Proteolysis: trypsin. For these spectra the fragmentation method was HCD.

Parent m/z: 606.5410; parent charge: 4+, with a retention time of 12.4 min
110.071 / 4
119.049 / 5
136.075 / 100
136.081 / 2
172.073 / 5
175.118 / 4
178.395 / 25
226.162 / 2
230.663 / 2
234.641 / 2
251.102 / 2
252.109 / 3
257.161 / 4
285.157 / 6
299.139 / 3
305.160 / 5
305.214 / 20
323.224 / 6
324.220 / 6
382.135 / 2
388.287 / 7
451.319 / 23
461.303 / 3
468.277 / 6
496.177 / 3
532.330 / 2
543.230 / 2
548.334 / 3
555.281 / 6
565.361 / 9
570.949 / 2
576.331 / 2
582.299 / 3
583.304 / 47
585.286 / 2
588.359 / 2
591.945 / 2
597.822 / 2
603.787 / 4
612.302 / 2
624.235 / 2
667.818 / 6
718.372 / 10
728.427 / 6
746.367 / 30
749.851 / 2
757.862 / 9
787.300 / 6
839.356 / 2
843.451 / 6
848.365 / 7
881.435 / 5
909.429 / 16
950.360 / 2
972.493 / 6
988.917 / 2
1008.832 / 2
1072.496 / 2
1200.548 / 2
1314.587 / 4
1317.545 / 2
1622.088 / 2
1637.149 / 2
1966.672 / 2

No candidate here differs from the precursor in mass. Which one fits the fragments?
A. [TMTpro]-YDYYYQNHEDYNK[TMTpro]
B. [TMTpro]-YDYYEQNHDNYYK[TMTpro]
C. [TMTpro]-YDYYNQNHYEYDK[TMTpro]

Select A ([TMTpro]-YDYYYQNHEDYNK[TMTpro]).

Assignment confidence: almost certain
Fragment assignments: 451.32 = y1 | 226.16 = y1(2+) | 565.36 = y2 | 728.43 = y3 | 843.45 = y4 | 972.49 = y5 | 555.28 = y6(2+) | 612.30 = y7(2+) | 757.86 = y9(2+) | 468.28 = b1 | 583.30 = b2 | 746.37 = b3 | 909.43 = b4 | 1072.50 = b5 | 1200.55 = b6 | 1314.59 = b7 | 848.37 = b10(2+) | 548.33 = y2-17 | 603.79 = y7-17(2+) | 667.82 = y8-17(2+) | 839.36 = b10-18(2+) | 718.37 = a3 | 881.44 = a4 | 252.11 = int NH | 382.14 = int HED | 496.18 = int NHED | 543.23 = int YQNH | 110.07 = immonium H | 136.08 = immonium Y | 305.21 = tag ion